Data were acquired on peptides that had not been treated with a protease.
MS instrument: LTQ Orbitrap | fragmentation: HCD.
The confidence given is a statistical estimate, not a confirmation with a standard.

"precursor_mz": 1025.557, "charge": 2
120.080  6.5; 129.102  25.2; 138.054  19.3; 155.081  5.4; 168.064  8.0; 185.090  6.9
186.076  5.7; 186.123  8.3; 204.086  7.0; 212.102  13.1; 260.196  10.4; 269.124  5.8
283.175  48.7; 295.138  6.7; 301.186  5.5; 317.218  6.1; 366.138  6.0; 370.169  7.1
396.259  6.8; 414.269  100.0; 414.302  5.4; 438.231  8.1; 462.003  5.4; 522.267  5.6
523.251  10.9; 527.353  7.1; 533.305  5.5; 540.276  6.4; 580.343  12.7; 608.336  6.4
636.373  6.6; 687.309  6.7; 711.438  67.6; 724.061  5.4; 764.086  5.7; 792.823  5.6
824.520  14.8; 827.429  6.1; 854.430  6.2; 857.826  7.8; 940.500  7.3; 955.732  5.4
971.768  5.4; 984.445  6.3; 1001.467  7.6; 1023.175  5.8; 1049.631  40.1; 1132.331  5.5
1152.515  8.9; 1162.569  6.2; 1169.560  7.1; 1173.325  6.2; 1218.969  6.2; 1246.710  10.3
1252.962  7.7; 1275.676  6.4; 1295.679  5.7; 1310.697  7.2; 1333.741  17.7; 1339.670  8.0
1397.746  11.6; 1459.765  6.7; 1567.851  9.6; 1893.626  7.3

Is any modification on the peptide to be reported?
Yes, this peptide carries oxidation on M11.

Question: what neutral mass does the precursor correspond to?
2049.099 Da, where the mass equals 2 times (m/z − 1.00728).

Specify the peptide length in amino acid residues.
The peptide has 22 residues.

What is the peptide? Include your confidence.
* LGPNTGLSGGM(+15.99)PGALPSLPGKI [99%]

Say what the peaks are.
260.196 -> y_2 +KI, 317.218 -> y_3 +G, 414.269 -> y_4 +P, 527.353 -> y_5 +L, 711.438 -> y_7 +PS, 824.520 -> y_8 +L, 1049.631 -> y_11 +PGA, 1310.697 -> y_14 +GGM(+15.99), 1397.746 -> y_15 +S, 1567.851 -> y_17 +GL, 940.500 -> y_20^2 +PNT, 540.276 -> b_6, 854.430 -> b_10, 1001.467 -> b_11 +M(+15.99), 1339.670 -> b_15, 396.259 -> y_4-18, 1246.710 -> y_14-64, 1333.741 -> y_15-64, 522.267 -> b_6-18, 523.251 -> b_6-17, 984.445 -> b_11-17, 155.081 -> internal-GP, 185.090 -> internal-PS, 186.123 -> internal-GK, 212.102 -> internal-PN, 269.124 -> internal-GPN, 283.175 -> internal-PGK, 370.169 -> internal-GPNT, 580.343 -> internal-PSLPGK

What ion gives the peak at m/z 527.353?
mz=527.353; ion=y_5; description=the last 5 residues (LPGKI), charge 1+